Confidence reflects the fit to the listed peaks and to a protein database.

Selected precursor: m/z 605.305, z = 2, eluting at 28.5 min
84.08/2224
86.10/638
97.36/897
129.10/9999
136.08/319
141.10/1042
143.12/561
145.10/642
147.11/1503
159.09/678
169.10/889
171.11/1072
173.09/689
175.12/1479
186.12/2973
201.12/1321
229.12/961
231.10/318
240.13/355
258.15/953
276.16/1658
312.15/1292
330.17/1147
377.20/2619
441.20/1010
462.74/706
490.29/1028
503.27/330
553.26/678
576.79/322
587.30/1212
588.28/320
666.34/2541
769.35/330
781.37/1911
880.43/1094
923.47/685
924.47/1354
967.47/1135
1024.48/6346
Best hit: GKGSVDYWAAR
Confidence in the match: firm
Cleavages seen: 8 of 10
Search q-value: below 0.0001
Protein match: Large ribosomal subunit protein uL16 (rplP, A1B034)
Residues: 86-96
Organism: Paracoccus denitrificans
Residues the ladder does not order: W8-A10
Annotated peaks: 1024.48 is y9; 186.12 is b2; 666.34 is y5; 84.08 is immonium K-17; 781.37 is y6; 175.12 is y1; 967.47 is y8; 880.43 is y7; 169.10 is b2-17; 159.09 is immonium W; 503.27 is y4; 576.79 is y10^2; 136.08 is immonium Y

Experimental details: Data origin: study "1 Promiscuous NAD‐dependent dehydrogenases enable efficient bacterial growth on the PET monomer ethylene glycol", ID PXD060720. Sample species: Paracoccus denitrificans SD1. The proteins underwent trypsin digestion. Mass spectrometer: Orbitrap Exploris 480. Fragmentation method: HCD.